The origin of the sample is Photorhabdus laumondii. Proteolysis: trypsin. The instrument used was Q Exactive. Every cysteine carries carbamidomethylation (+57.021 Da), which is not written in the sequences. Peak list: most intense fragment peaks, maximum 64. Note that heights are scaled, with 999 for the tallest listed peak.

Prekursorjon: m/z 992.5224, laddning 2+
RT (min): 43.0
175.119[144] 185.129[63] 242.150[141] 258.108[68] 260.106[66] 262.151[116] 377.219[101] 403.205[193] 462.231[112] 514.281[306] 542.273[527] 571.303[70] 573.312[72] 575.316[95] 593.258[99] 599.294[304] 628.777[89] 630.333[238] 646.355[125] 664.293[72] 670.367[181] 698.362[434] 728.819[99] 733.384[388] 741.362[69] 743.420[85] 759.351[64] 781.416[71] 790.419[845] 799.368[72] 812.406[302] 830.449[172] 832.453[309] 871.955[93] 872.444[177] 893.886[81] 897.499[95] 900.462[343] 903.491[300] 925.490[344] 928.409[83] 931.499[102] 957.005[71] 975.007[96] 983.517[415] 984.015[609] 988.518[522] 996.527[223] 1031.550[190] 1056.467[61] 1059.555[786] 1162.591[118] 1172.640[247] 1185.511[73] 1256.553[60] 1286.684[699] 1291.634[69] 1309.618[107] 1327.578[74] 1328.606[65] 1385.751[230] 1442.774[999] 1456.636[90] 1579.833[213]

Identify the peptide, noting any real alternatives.
ALGYHGVNIAGTSLGGIGGNR (confidence 99%)

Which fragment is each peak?
175.119 (y(1)), 185.129 (b(2)), 242.150 (b(3)), 403.205 (y(4)), 514.281 (a(5)), 542.273 (b(5)), 571.303 (a(6)), 573.312 (y(6)), 599.294 (b(6)), 630.333 (y(7)), 670.367 (a(7)), 698.362 (b(7)), 743.420 (y(8)), 781.416 (y(17)-H2O^2), 790.419 (y(17)^2), 812.406 (b(8)), 830.449 (y(9)), 871.955 (y(18)^2), 872.444 (y(18)^2 M+1), 897.499 (a(9)), 900.462 (y(19)^2), 925.490 (b(9)), 931.499 (y(10)), 957.005 (y(20)^2), 983.517 (p-H2O^2), 984.015 (p-NH3^2), 988.518 (y(11)), 996.527 (b(10)), 1059.555 (y(12)), 1172.640 (y(13)), 1286.684 (y(14)), 1385.751 (y(15)), 1442.774 (y(16)), 1579.833 (y(17))